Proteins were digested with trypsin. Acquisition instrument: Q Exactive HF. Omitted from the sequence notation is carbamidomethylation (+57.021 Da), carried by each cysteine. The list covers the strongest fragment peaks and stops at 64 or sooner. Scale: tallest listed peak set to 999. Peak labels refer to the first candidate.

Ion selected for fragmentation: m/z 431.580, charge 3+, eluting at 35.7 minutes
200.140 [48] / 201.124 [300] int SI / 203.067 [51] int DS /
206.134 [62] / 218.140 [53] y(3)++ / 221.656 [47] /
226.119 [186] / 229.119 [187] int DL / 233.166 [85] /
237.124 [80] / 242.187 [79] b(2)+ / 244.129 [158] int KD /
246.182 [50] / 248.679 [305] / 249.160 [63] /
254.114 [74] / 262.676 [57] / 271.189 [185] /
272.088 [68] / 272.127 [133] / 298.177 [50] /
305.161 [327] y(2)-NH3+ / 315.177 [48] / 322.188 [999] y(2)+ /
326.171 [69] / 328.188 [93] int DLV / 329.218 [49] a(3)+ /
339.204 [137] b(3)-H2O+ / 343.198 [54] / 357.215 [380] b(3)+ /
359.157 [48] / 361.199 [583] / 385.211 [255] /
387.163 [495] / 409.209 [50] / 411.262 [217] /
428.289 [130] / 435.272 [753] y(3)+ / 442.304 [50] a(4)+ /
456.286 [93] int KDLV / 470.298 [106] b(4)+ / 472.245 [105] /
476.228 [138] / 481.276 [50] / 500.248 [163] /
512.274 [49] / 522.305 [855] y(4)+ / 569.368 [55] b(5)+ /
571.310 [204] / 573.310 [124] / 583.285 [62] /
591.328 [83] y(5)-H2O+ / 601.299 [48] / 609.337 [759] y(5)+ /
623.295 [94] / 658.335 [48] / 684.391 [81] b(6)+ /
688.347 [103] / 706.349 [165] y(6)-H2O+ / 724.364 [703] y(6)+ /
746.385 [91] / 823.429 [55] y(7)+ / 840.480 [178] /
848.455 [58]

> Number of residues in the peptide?
Residue count: 11.

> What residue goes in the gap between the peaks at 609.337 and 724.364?
It works out to 115.027, which fits aspartate (D) (residue mass 115.027).

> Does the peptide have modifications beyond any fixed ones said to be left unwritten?
No.

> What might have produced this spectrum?
1) IKDLVDSSIFR (confidence 0.99)
Probably mixed in: RDDLTYLDKDMLVK/4 at m/z 431.98, with y(2)+ 246.182, b(3)+ 387.163, b(4)+ 500.248, b(5)+ 601.299, y(7)+ 848.455